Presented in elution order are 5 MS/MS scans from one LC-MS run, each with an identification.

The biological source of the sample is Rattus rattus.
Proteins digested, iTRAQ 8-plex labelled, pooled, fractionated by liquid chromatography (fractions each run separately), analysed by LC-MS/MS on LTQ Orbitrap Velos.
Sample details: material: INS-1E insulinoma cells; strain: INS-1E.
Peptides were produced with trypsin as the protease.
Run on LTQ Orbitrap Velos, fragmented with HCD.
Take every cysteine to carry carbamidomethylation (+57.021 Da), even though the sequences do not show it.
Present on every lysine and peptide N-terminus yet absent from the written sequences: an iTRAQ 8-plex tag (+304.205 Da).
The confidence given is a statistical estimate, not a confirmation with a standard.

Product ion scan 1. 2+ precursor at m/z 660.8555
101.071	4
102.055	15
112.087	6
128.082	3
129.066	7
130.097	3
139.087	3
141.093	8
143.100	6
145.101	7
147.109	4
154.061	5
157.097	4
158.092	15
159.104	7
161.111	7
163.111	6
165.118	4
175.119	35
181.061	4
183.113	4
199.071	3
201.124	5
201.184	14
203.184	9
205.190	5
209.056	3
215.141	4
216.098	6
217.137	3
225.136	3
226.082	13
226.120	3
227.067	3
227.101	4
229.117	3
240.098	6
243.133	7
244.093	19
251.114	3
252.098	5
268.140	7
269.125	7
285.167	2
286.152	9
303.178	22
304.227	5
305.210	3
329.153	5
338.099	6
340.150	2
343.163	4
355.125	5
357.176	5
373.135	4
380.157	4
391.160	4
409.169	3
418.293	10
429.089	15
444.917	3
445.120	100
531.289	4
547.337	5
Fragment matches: y1 at 175.119, y2 at 303.178, y4 at 531.289, b1 at 418.293, b2 at 547.337, y1-NH3 at 158.092, y2-H2O at 285.167, y2-NH3 at 286.152, imm Q at 101.071, imm E at 102.055, imm R-NH3 at 112.087, tag ion at 305.210
Top candidate: LENEVEQR
ID confidence: fairly confident
Intensity explained: 26%

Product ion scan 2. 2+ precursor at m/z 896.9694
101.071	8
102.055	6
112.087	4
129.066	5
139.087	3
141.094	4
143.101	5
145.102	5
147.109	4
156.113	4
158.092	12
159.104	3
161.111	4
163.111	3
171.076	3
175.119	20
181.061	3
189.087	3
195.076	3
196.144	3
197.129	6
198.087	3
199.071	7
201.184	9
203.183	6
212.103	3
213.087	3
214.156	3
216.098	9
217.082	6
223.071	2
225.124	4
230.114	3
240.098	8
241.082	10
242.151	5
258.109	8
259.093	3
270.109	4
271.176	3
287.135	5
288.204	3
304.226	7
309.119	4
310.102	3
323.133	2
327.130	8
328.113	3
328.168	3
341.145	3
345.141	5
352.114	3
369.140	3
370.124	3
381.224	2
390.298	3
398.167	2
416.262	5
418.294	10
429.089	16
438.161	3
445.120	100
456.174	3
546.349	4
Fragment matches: y1 at 175.119, y2 at 288.204, y3 at 416.262, b1 at 418.294, b2 at 546.349, y1-NH3 at 158.092, y2-NH3 at 271.176, a1 at 390.298, imm Q at 101.071, imm E at 102.055, imm R-NH3 at 112.087
Top candidate: LQEESQAASEQLR
ID confidence: fairly confident
Intensity explained: 19%

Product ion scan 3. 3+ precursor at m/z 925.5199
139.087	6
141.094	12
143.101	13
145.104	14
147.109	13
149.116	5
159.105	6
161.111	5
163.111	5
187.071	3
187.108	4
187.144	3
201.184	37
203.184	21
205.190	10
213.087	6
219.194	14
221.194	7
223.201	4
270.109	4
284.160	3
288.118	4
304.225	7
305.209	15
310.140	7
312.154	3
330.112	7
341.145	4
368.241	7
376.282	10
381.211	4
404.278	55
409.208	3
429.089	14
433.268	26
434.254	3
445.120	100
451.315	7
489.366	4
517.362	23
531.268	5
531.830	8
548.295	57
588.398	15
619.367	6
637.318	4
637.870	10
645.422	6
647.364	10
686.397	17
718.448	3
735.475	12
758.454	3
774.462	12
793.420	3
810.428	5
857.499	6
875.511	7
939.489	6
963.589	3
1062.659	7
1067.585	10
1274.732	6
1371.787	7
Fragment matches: y1 at 451.315, y3 at 735.475, y3 2+ at 368.241, y5 at 963.589, y6 at 1062.659, y6 2+ at 531.830, y8 at 1274.732, y8 2+ at 637.870, y9 at 1371.787, y9 2+ at 686.397, b1 at 404.278, b2 at 517.362, b3 at 588.398, b4 at 645.422, b5 at 774.462, b6 at 875.511, y3-NH3 at 718.448, b6-H2O at 857.499, a1 at 376.282, a2 at 489.366, GET-H2O internal at 270.109, GET internal at 288.118, DPP internal at 310.140, PDV internal at 312.154, PPDV internal at 409.208, PPDVLD internal at 637.318, tag ion at 305.209
Top candidate: VLAGETLSVNDPPDVLDRQK
ID confidence: confident
Intensity explained: 36%

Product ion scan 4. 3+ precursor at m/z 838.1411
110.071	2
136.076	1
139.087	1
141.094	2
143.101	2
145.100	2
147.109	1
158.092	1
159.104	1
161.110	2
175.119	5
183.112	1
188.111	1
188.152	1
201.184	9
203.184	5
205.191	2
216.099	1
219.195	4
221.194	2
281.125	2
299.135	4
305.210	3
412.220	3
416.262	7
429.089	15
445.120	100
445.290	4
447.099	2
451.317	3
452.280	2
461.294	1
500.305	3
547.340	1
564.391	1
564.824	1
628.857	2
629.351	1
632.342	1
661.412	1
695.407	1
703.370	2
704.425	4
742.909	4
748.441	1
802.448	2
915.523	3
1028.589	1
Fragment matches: y1 at 175.119, y3 2+ at 159.104, y4 at 416.262, y6 at 632.342, y7 at 703.370, y8 at 802.448, y9 at 915.523, y10 at 1028.589, b1 at 452.280, b3 2+ at 500.305, b4 2+ at 564.824, b5 2+ at 628.857, b7 2+ at 742.909, y1-NH3 at 158.092, tag ion at 305.210, b5 2+ isotope at 629.351
Top candidate: FKDEQIDILVATDVAAR
ID confidence: confident
Intensity explained: 18%

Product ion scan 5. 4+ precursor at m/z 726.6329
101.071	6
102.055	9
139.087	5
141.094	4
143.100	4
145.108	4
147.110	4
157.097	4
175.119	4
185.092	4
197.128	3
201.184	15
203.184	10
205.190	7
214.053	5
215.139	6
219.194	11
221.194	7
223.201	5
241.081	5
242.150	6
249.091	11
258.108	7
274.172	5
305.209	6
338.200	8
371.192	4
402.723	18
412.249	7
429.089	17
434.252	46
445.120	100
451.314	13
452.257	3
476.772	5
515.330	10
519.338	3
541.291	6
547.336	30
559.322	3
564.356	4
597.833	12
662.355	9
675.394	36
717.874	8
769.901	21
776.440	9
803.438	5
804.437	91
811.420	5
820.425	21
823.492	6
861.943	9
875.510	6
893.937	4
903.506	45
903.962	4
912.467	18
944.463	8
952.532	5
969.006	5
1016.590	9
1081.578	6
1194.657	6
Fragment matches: y1 at 451.314, y4 at 823.492, y4 2+ at 412.249, y5 at 952.532, y5 2+ at 476.772, y6 at 1081.578, y6 2+ at 541.291, y7 at 1194.657, y7 2+ at 597.833, y8 2+ at 662.355, y10 2+ at 769.901, y11 2+ at 820.425, y12 2+ at 893.937, y13 2+ at 944.463, b1 at 434.252, b2 at 547.336, b3 at 675.394, b4 at 804.437, b5 at 903.506, b6 at 1016.590, y9-NH3 2+ at 717.874, y11-H2O 2+ at 811.420, y12-CH4SO 2+ at 861.943, y13-CH4SO 2+ at 912.467, a2 at 519.338, a4 at 776.440, a5 at 875.510, IT-H2O internal at 197.128, IT internal at 215.139, LQ internal at 242.150, TM(+15.99) internal at 249.091, QE internal at 258.108, LQE internal at 371.192, imm Q at 101.071, imm E at 102.055, tag ion at 305.209
Top candidate: ELQEVITM(+15.99)TSQELEESREK
ID confidence: confident
Intensity explained: 64%